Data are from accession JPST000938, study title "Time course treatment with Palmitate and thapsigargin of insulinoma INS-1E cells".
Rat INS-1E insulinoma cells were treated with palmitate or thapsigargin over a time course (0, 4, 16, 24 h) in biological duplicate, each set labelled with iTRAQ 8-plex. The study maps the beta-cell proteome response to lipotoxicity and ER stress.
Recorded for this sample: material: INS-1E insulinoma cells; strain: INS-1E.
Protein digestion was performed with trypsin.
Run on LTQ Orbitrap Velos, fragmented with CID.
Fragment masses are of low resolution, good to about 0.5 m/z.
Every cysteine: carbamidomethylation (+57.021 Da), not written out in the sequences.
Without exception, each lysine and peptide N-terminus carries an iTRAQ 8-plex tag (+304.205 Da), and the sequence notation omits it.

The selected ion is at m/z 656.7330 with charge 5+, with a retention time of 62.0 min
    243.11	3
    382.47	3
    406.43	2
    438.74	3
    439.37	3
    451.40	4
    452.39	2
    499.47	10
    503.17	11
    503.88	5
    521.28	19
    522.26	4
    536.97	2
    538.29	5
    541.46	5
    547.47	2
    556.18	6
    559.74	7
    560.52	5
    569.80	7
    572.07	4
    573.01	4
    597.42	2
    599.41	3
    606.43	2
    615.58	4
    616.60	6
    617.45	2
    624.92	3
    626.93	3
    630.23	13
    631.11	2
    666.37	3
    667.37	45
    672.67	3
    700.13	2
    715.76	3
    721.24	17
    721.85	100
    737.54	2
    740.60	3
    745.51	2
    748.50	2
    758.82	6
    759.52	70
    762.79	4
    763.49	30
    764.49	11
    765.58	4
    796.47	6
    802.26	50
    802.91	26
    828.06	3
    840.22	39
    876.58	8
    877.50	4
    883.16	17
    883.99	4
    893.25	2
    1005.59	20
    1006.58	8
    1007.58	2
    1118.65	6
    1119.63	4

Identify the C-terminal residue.
R = arginine.

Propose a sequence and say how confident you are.
TDIELEIYGM[+15.9949]EGIPEKDM[+15.9949]DERR [0.99]

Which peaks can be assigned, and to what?
y14+++ (667.37); y16+++ (759.52); y17+++ (802.26); y18+++ (840.22); y19+++ (883.16); b1 (406.43); b2 (521.28); b4 (763.49); b5 (876.58); b6 (1005.59); b7 (1118.65); b4-H2O (745.51); a3 (606.43); b2-H2O or b6++ (503.17); b2 isotope (522.26); b4 isotope (764.49); b5 isotope (877.50); b6 isotope (1006.58); b7 isotope (1119.63)